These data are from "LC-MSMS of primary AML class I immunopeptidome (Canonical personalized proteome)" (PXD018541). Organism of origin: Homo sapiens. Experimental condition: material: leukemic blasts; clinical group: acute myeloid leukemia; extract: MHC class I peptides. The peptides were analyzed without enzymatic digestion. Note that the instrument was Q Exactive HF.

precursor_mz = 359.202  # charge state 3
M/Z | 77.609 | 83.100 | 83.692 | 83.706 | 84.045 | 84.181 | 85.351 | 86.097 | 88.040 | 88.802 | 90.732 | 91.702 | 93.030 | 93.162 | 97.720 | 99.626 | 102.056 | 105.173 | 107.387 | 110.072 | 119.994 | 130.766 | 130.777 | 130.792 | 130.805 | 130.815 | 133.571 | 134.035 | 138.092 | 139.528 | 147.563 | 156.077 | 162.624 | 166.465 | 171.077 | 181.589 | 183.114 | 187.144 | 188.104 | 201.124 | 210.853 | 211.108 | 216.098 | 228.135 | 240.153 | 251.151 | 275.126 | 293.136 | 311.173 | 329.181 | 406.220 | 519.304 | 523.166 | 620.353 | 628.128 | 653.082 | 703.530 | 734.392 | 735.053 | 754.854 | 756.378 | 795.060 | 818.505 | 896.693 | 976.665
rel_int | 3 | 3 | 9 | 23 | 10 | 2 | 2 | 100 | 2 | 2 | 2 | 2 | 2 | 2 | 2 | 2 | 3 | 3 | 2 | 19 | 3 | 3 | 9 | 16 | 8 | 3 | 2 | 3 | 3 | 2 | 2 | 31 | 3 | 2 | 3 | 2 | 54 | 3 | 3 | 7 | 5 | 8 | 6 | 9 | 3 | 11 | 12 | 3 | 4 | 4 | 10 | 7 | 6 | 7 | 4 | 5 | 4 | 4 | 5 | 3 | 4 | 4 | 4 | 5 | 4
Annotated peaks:
m/z 84.045: imm E-18
m/z 86.097: imm L/I
m/z 102.056: a1
m/z 110.072: imm H
m/z 156.077: y1
m/z 201.124: a2
m/z 211.108: b2-18
m/z 275.126: y2-18
m/z 293.136: y2
m/z 311.173: internal LNT-18
m/z 329.181: internal LNT
m/z 406.220: y3
m/z 519.304: y4
m/z 620.353: y5
m/z 734.392: y6
Possible identities:
1. EVLNTLIHH 99%
Mods: none; Formula: C48H78N14O14; Matched intensity: 46%; Bonds covered: 6 of 8; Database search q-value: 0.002; Source protein: F-box/WD repeat-containing protein 11 (FBXW11, Q9UKB1); Residues: 311-319